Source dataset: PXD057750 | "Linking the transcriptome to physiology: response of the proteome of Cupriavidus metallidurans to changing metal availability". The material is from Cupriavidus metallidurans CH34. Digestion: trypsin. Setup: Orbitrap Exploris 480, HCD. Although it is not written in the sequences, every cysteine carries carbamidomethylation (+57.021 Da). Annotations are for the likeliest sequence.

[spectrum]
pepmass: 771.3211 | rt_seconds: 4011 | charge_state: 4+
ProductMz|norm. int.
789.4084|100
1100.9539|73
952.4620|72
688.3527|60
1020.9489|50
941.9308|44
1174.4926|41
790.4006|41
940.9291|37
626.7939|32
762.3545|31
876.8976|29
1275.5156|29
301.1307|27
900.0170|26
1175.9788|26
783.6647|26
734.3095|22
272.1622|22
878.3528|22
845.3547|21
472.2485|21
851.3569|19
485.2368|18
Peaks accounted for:
mz,ion
688.35,y6
789.41,y7 +T
952.46,y8 +Y
626.79,y10++ +YH
762.35,y12++ +RD
876.90,y14++ +ND
940.93,y16++ +GA
1020.95,y17++ +C
1100.95,y18++ +C
734.31,y18+++
1174.49,y19++ +F
1275.52,y21++ +SD
272.16,b3 +TVA
301.13,int YH
Shortlist: {"TVANM[Oxidation]SDFCCGANDRDYHYTGVNWGR": "90%"}
Intensity explained: 70% | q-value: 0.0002 | Protein match: Proline--tRNA ligase (proS, Q1LIQ4)